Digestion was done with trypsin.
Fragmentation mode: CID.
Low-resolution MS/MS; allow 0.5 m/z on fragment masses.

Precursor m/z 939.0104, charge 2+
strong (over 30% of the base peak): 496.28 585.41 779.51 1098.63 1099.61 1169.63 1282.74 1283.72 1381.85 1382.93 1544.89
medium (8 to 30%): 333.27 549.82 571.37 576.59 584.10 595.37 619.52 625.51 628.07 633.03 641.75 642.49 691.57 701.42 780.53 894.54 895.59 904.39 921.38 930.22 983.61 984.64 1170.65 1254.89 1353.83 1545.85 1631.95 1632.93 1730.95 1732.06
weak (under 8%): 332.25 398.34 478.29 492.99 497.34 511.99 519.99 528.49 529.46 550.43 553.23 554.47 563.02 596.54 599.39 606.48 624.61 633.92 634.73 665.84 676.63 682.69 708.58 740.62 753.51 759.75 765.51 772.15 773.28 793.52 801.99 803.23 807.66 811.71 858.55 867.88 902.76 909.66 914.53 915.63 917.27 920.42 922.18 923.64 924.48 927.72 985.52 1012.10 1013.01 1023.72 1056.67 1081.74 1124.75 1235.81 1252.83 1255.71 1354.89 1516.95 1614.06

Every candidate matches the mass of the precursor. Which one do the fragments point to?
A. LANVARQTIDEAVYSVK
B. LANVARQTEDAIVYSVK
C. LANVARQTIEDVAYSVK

Option B, LANVARQTEDAIVYSVK. b and y ions matched in the spectrum: 21 for A, 28 for B and 18 for C.

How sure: secure
Marked peaks: 1098.63 = b10; 1282.74 = b12; 1381.85 = b13; 779.51 = y7; 585.41 = b11^2+; 1169.63 = b11; 1283.72 = b12 13C; 1099.61 = b10 13C; 496.28 = y4; 1544.89 = b14; 1382.93 = b13 13C; 595.37 = y5; 1170.65 = b11 13C; 983.61 = b9; 1545.85 = b14 13C; 894.54 = y8; 1631.95 = b15; 549.82 = b10^2+; 1730.95 = b16; 691.57 = b13^2+ or y6-17; 930.22 = parent-18^2+; 1732.06 = b16 13C; 895.59 = y8 13C; 984.64 = b9 13C; 780.53 = y7 13C; 625.51 = b6; 1353.83 = a13; 333.27 = y3; 1632.93 = b15 13C; 1124.75 = y10; 563.02 = y10^2+; 753.51 = b7; 497.34 = y4 13C; 478.29 = y4-18; 596.54 = y5 13C; 1252.83 = y11; 740.62 = y13^2+; 398.34 = b4; 1023.72 = y9; 708.58 = y6